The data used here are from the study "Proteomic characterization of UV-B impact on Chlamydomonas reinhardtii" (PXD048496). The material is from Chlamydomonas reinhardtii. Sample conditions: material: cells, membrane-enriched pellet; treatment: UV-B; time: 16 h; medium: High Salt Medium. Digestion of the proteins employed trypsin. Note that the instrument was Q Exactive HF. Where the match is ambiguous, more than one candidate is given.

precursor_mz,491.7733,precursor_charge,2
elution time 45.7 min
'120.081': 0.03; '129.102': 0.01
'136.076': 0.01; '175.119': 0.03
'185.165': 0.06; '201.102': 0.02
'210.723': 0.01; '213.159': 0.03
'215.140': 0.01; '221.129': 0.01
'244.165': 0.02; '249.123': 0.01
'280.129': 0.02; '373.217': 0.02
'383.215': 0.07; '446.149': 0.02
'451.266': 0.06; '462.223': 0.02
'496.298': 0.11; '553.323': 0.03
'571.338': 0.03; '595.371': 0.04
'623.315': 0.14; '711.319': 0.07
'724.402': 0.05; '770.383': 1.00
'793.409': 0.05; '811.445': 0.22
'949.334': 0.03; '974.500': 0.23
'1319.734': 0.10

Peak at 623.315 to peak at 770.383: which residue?
The interval measures 147.068 and matches phenylalanine (F), residue mass 147.068.

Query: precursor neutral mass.
With 1.00728 as the proton mass, (m/z − 1.00728) × 2 = 981.532 Da.

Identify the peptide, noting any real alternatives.
LVFGDIYR (0.90)

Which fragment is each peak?
ion	m/z
y6	770.383
y5	623.315
a2	185.165
y3	451.266
y1	175.119
immonium F	120.081
b2	213.159
immonium Y	136.076

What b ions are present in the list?
b2.

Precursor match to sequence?
The computed m/z is 491.7715; the error is therefore +3.7 ppm.

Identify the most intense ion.
You are looking at y6 at m/z 770.383, which corresponds to the last 6 residues (FGDIYR), charge 1+.